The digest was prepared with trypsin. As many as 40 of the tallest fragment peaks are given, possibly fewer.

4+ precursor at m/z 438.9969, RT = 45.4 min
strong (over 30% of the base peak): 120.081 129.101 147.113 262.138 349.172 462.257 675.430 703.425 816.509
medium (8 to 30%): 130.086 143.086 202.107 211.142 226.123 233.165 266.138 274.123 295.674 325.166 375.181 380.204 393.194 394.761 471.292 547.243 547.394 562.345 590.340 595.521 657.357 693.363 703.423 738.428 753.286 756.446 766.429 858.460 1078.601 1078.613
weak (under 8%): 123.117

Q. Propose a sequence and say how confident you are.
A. KHNPLILFDNVISDK, 99%

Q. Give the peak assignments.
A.
mz,ion
147.11,y1
262.14,y2
349.17,y3
462.26,y4
380.20,b3
590.34,b5
295.67,b5++
703.43,b6
816.51,b7
1078.60,b9
129.10,y1-H2O
130.09,y1-NH3
657.36,y6-H2O
562.35,a5
675.43,a6
120.08,immonium F